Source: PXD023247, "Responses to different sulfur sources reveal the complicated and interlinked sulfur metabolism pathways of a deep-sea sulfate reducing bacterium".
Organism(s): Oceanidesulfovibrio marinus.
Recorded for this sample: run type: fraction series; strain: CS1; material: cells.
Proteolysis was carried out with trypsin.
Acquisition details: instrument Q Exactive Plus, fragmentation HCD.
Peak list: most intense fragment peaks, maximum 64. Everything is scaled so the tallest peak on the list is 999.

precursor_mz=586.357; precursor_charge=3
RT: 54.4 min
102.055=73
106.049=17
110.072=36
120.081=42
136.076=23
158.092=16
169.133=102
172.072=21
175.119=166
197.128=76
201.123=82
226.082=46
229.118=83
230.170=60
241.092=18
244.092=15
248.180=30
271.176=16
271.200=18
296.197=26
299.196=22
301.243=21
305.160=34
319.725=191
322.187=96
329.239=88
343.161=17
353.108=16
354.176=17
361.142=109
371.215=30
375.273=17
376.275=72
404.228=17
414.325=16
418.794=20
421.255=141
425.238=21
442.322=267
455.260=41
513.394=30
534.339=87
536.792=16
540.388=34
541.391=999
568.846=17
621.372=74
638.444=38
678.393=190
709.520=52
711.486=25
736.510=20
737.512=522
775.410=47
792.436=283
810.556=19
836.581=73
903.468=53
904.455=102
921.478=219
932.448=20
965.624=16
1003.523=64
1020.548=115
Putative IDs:
* [TMT6plex]-VLVPVVENGSIVFR - near certain
Mods: a TMT 6/10/11-plex tag on the N-terminus
Explained intensity: 84%
Measured neutral mass: 1756.049 Da
Stretches of unproven order: none
Assigned peaks: Imm-E 102.055, Imm-F 120.081, y1-NH3 158.092, int. VP-CO 169.133, int. NG 172.072, y1 175.119, int. VP 197.128, int. SI 201.123, int. EN-H2O 226.082, int. VE 229.118, intact tag 230.170, int. EN 244.092, int. VPV 296.197, a1 301.243, y2-NH3 305.160, y2 322.187, b1 329.239, int. VEN 343.161, y3-NH3 404.228, a2 414.325, y3 421.255, int. PVVE 425.238, b2 442.322, a3 513.394, y4 534.339, b3 541.391, y5 621.372, b4 638.444, y6 678.393, a5 709.520, b5 737.512, y7-NH3 775.410, y7 792.436, b6 836.581, y8-H2O 903.468, y8-NH3 904.455, y8 921.478, b7 965.624, y9-NH3 1003.523, y9 1020.548